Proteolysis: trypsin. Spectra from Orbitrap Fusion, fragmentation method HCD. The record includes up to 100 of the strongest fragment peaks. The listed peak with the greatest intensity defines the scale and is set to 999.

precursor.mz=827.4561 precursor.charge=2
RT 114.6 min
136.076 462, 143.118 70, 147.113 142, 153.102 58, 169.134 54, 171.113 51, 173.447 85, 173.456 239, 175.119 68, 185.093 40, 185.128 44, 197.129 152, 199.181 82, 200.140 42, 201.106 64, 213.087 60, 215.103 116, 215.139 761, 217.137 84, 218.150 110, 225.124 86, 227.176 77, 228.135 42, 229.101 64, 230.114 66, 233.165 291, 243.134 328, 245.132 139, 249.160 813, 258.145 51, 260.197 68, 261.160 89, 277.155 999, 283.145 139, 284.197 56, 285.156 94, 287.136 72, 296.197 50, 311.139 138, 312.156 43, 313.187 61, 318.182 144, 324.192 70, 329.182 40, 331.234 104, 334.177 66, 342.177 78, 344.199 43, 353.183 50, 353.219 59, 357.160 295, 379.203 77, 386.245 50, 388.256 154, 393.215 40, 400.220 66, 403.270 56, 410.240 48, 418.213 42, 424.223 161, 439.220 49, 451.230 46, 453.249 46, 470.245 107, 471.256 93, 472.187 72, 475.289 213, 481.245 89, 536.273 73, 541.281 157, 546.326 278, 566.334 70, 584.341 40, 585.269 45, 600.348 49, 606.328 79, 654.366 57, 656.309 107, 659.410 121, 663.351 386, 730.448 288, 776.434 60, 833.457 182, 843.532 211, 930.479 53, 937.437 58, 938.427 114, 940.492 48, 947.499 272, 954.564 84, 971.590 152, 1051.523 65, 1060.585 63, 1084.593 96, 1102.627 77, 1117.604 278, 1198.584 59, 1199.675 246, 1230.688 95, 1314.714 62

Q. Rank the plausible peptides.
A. IYFIGINGIGMSGLAK
How sure: very high, 99%

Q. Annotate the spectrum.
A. 136.08 (imm(Y)), 147.11 (y1), 200.14 (y2-H2O), 218.15 (y2), 228.14 (internal GIG), 249.16 (a2), 258.15 (internal SGL), 277.16 (b2), 284.20 (internal IGI), 285.16 (internal GIN), 318.18 (internal FIG), 329.18 (internal SGLA), 331.23 (y3), 342.18 (internal GING), 388.26 (y4), 424.22 (b3), 475.29 (y5), 481.25 (internal YFIG), 606.33 (y6), 663.35 (y7), 776.43 (y8), 833.46 (y9), 930.48 (y10-NH3), 947.50 (y10), 1060.59 (y11), 1117.60 (y12), 1230.69 (y13)